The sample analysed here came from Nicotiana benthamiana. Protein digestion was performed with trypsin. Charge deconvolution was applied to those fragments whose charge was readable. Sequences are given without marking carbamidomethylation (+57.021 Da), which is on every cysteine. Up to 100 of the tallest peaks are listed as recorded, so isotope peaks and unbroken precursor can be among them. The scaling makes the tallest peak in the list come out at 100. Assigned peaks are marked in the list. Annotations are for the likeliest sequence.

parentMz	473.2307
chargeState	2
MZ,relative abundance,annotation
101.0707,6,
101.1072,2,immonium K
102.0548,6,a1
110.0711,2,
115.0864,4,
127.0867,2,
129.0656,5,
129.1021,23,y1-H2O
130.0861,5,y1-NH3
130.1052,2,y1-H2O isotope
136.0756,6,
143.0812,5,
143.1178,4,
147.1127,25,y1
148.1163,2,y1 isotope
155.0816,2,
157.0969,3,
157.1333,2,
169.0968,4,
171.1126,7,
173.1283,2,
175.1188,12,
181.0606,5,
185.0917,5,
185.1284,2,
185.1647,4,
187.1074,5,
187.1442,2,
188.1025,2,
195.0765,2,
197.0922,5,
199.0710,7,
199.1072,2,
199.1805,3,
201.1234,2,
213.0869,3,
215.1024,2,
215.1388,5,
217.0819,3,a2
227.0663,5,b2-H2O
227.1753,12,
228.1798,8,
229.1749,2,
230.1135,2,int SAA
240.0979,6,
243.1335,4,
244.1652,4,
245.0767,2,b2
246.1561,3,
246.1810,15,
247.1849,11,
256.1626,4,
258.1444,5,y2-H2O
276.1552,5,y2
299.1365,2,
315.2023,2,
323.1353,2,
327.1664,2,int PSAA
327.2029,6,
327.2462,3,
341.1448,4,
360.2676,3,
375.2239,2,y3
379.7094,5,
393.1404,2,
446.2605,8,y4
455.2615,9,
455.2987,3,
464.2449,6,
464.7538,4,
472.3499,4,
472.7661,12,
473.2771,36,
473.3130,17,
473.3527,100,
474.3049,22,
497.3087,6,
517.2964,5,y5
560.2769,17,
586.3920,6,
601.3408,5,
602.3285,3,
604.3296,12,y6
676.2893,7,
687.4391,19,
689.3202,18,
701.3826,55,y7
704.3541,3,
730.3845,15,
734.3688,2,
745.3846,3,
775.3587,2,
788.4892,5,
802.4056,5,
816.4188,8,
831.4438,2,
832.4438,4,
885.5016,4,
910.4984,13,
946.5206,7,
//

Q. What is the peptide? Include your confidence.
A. EDPSAAVEK (0.99)

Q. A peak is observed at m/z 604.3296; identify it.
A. The ion y6 gives the peak at m/z 604.3296; it corresponds to the last 6 residues (SAAVEK), charge 1+.

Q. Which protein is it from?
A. Methyl-CpG-binding domain-containing protein 10-like (LOC104241358, A0A1U7XYA2, Nicotiana sylvestris), residues 329 to 337; it is shared, with other genes numbering 1.